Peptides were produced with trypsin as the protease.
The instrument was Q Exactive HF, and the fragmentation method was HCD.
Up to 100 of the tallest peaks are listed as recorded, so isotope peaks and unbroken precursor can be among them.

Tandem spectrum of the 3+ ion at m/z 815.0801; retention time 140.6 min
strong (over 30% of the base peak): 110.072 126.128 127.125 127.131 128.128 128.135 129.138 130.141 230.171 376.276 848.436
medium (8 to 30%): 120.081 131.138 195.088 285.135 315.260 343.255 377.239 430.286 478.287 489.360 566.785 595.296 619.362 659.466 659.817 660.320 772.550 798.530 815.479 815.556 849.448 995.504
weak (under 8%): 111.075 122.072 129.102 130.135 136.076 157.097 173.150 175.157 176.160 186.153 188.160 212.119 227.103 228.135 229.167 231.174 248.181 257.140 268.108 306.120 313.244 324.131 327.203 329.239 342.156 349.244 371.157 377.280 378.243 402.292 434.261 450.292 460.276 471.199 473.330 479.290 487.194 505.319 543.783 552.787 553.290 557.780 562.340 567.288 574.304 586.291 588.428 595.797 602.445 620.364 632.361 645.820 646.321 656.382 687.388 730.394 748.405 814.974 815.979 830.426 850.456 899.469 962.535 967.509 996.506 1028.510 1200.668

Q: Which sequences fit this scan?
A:
* (tmt)-FTPGTDFHGEYITEGGEK(tmt) (confident)

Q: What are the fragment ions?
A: imm H at 110.072, imm H isotope at 111.075, imm F at 120.081, reporter ion at 126.128, reporter ion at 127.125, reporter ion at 127.131, reporter ion at 128.128, reporter ion at 128.135, reporter ion at 129.138, reporter ion at 130.135, reporter ion at 130.141, reporter ion at 131.138, imm Y at 136.076, internal HG at 195.088, intact tag at 230.171, intact tag isotope at 231.174, internal FH-CO at 257.140, internal FH at 285.135, internal HGE-H2O at 306.120, internal HGE at 324.131, internal FHG at 342.156, a1 at 349.244, internal PGTD at 371.157, y1 at 376.276, b1 at 377.239, y1 isotope at 377.280, b1 isotope at 378.243, a2 at 450.292, b2-H2O at 460.276, internal FHGE at 471.199, b2 at 478.287, b2 isotope at 479.290, internal HGEY at 487.194, y2 at 505.319, b8-H2O(2+) at 557.780, y3 at 562.340, b8(2+) at 566.785, b8(2+) isotope at 567.288, b9-H2O(2+) at 586.291, b9(2+) at 595.296, b9(2+) isotope at 595.797, y4 at 619.362, y4 isotope at 620.364, b4 at 632.361, b10(2+) at 659.817, b10(2+) isotope at 660.320, y5-H2O at 730.394, y5 at 748.405, b6-H2O at 830.426, b6 at 848.436, y7 at 962.535, a7 at 967.509, b7 at 995.504, b7 isotope at 996.506
Probable second peptide in the scan: (tmt)-LSPENEELLK(tmt) [z=2] - b2 at 430.286, y2 at 489.360, y3 at 602.445, b4 at 656.382, b6 at 899.469, b7 at 1028.510, y8 at 1200.668